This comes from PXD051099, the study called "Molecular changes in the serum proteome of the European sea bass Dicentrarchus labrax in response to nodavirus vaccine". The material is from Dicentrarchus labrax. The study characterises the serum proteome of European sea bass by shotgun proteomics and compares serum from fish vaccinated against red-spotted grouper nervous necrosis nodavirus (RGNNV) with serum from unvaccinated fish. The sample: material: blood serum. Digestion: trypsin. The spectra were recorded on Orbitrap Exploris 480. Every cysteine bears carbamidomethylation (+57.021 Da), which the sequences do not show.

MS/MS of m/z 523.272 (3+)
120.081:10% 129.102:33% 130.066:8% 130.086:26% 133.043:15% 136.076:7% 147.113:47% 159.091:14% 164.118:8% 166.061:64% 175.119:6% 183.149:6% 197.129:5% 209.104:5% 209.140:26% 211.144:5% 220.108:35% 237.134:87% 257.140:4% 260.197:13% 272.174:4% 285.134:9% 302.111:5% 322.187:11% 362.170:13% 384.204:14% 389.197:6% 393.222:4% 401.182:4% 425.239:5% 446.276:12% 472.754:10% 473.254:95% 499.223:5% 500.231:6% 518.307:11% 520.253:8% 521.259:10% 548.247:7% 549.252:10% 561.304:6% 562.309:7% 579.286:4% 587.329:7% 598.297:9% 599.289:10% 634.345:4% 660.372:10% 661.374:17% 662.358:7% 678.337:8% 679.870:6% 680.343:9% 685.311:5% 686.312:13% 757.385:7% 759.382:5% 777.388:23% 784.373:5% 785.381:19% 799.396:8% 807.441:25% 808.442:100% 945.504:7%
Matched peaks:
175.119,y1 +R
393.222,y3 +FA
579.286,y5 +AD
777.388,y7 +PT
389.197,y7++
209.104,b2 +HA
322.187,b3 +I
518.307,b5 +PV
678.337,b6 +C
759.382,y7-H2O
120.081,imm. F
133.043,imm. C(cam)
Hits: {"HAIPVCLPTADFAR": 0.90}
Modified residues: only the fixed ones; Share of listed intensity explained: 11%; Backbone bonds with an ion: 8 of 13; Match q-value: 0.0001; Order not shown by the fragments: H1-A2, P4-V5, P8-T9, A10-D11, F12-A13